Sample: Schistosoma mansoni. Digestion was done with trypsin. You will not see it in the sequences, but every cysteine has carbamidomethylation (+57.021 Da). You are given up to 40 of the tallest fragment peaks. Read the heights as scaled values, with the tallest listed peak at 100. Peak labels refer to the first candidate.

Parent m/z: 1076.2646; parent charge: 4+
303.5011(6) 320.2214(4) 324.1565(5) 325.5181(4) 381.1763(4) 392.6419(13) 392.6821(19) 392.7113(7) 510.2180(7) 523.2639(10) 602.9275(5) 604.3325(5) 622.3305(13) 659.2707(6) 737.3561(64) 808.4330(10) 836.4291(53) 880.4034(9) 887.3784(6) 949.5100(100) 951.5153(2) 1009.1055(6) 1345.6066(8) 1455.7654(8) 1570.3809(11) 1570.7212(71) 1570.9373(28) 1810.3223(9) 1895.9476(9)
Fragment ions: 523.2639 -> b5 | 622.3305 -> b6 | 737.3561 -> b7 | 836.4291 -> b8 | 949.5100 -> b9 | 808.4330 -> a8 | 324.1565 -> PPE internal | 510.2180 -> PPEAD internal
Top candidate: HSNALVDVLPPEADSSITMLQADEKPDVSYSDIGGM(ox)DIQK
Certainty: 0.30
Competing matches: HSNALVDVLPPEADSSITM(ox)LQADEKPDVSYSDIGGMDIQK [0.25]; another sequence or form [0.45]
Neutral mass: 4301.029 Da